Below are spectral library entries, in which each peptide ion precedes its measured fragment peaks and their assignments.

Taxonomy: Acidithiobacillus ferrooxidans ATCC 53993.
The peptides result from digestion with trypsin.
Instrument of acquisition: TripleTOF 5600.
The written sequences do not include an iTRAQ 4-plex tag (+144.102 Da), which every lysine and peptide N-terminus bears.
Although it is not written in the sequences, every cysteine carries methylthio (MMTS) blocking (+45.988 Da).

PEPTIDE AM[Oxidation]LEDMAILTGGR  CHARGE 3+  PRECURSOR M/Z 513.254
136.076 ... 30
145.109 ... 22 <intact tag>
158.089 ... 16 <y1-17>
175.122 ... 24
216.146 ... 23 <b1>
272.136 ... 14 <y3-17>
273.169 ... 35
289.161 ... 21 <y3>
291.213 ... 29
292.179 ... 16
347.186 ... 13
363.180 ... 28 <b2>
373.187 ... 18
387.270 ... 24
390.210 ... 71 <y4>
404.295 ... 17
420.234 ... 23
431.231 ... 21
460.272 ... 16
476.265 ... 25 <b3>
486.337 ... 21
503.292 ... 73 <y5>
519.300 ... 15
541.307 ... 19 <b4-64>
562.272 ... 13
576.344 ... 15
587.384 ... 50
591.299 ... 13
605.307 ... 25 <b4>
616.375 ... 38 <y6>
619.357 ... 32
633.350 ... 13
656.332 ... 64 <b5-64>
687.413 ... 21 <y7>
690.374 ... 27
704.335 ... 24
720.336 ... 100 <b5>
787.382 ... 18
851.374 ... 39 <b6>
922.414 ... 31 <b7>
Confidence in the match: high

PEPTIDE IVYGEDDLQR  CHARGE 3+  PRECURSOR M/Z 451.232
102.058 ... 16
110.071 ... 17
130.064 ... 27
136.076 ... 60 <Y immonium>
145.109 ... 80 <intact tag>
158.092 ... 16 <y1-17>
175.119 ... 41 <y1>
227.094 ... 17
228.166 ... 14
230.200 ... 45 <a1>
244.158 ... 14
246.157 ... 15
258.191 ... 100 <b1>
268.142 ... 18
271.184 ... 13
286.145 ... 21
291.216 ... 25
301.188 ... 14
303.173 ... 29 <y2>
315.171 ... 14
357.260 ... 58 <b2>
375.195 ... 16
416.260 ... 66 <y3>
456.244 ... 25
458.263 ... 14
474.254 ... 18
492.306 ... 20
515.309 ... 28
520.291 ... 35
531.292 ... 26 <y4>
577.341 ... 25 <b4>
628.336 ... 20
630.305 ... 14
644.359 ... 22
646.317 ... 53 <y5>
747.442 ... 14
757.453 ... 30
758.461 ... 38
773.451 ... 16
901.552 ... 45
Confidence in the match: very high

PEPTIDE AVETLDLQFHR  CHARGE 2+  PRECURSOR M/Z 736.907
145.109 ... 27 <intact tag>
216.148 ... 21 <b1>
291.215 ... 19
348.234 ... 43
409.159 ... 18
419.271 ... 27
444.259 ... 31 <b3>
506.243 ... 19
567.302 ... 19
640.351 ... 20
643.325 ... 17
657.373 ... 72
700.390 ... 60 <y5>
715.330 ... 21
728.407 ... 69
743.364 ... 18
761.451 ... 17
773.420 ... 34 <b6>
779.407 ... 20
815.439 ... 31
884.455 ... 24
886.505 ... 21 <b7>
891.451 ... 24
915.550 ... 47
924.497 ... 17
969.599 ... 21
971.507 ... 18
1019.458 ... 19
1029.548 ... 65 <y8>
1158.594 ... 42 <y9>
1181.644 ... 17
1206.585 ... 17
1228.648 ... 19
1257.668 ... 33 <y10>
1264.669 ... 19
1288.683 ... 19
1328.703 ... 33
1329.687 ... 59
1472.778 ... 100
2018.006 ... 22
Confidence in the match: very high

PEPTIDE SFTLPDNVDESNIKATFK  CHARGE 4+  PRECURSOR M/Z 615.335
145.109 ... 20 <intact tag>
213.090 ... 9
217.085 ... 8
228.182 ... 10
232.144 ... 24 <b1>
245.082 ... 9
273.179 ... 7
291.213 ... 38 <y1>
301.202 ... 12
327.127 ... 17
351.214 ... 10 <a2>
379.211 ... 21 <b2>
401.284 ... 9
405.263 ... 7
436.236 ... 27
438.281 ... 21 <y2>
452.266 ... 14 <a3>
462.244 ... 100 <b3-18>
480.259 ... 44 <b3>
501.295 ... 7
539.336 ... 19 <y3>
547.330 ... 9
549.325 ... 12
565.354 ... 14
575.328 ... 29 <b4-18>
576.339 ... 7
587.329 ... 15
593.346 ... 40 <b4>
610.367 ... 26 <y4>
738.463 ... 11
805.428 ... 19 <b6>
831.430 ... 9
882.568 ... 35 <y5>
919.458 ... 11 <b7>
1196.709 ... 13 <y8>
1230.704 ... 9
1296.693 ... 10
1307.765 ... 11 <y9-18>
1325.767 ... 15 <y9>
1440.792 ... 29 <y10>
Confidence in the match: very high